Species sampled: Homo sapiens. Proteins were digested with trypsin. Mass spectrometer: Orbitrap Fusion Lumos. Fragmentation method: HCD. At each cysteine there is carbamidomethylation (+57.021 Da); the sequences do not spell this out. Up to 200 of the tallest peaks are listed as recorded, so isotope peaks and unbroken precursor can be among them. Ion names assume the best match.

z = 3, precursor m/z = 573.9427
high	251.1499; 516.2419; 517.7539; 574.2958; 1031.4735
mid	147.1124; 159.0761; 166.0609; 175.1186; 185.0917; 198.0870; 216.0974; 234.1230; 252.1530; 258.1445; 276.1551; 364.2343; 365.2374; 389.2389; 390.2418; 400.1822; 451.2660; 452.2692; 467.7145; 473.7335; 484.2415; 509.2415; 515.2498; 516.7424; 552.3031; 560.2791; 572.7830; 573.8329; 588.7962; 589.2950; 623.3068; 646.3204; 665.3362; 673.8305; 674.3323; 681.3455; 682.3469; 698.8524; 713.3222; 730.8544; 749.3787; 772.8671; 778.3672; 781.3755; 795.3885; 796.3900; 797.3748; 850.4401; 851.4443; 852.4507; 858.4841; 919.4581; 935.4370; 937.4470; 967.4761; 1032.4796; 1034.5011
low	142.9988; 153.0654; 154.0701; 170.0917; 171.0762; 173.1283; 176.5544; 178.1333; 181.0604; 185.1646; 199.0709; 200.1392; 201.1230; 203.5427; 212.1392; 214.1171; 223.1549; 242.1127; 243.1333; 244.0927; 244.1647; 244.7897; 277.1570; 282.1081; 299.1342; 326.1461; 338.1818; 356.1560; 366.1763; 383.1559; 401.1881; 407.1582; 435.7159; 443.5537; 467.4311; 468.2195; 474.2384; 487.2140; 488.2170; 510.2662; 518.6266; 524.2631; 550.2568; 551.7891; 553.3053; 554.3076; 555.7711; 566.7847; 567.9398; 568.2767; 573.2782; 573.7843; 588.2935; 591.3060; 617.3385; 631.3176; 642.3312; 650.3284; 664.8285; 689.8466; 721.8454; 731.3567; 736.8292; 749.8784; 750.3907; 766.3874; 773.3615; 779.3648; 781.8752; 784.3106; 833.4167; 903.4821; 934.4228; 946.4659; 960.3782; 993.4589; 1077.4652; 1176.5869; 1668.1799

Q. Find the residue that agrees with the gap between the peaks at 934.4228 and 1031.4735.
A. Observed 97.0507, residue mass 97.0528, matched to proline (P).

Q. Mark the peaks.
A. 175.1186 -> y1+ +R, 650.3284 -> y5+, 934.4228 -> y7+ +HM[Oxidation], 467.7145 -> y7++, 1031.4735 -> y8+ +P, 516.2419 -> y8++, 623.3068 -> y10++ +TL, 673.8305 -> y11++ +T, 730.8544 -> y12++ +N, 781.3755 -> y13++ +T, 159.0761 -> b2+ +SA, 435.7159 -> y7-CH4SO++, 967.4761 -> y8-CH4SO+, 484.2415 -> y8-CH4SO++, 591.3060 -> y10-CH4SO++, 664.8285 -> y11-H2O++, 698.8524 -> y12-CH4SO++, 721.8454 -> y12-H2O++, 749.3787 -> y13-CH4SO++, 772.8671 -> y13-NH3++, 242.1127 -> b3-H2O+, 356.1560 -> b4-H2O+, 567.9398 -> precursor-H2O+++, 468.2195 -> y7++ M+1, 516.7424 -> y8++ M+1, 568.2767 -> precursor-H2O+++ M+1, 674.3323 -> y11++ M+1, 731.3567 -> y12++ M+1, 749.8784 -> y13-CH4SO++ M+1, 781.8752 -> y13++ M+1, 1032.4796 -> y8+ M+1

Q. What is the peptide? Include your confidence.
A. SATNTTLPHM[Oxidation]LM[Oxidation]SQR, probability 99%
Probably co-isolated: LPGNTNVNYR (2+, m/z 574.30): 338.1818 -> y2+, 665.3362 -> y5+, 766.3874 -> y6+, 937.4470 -> y8+, 1034.5011 -> y9+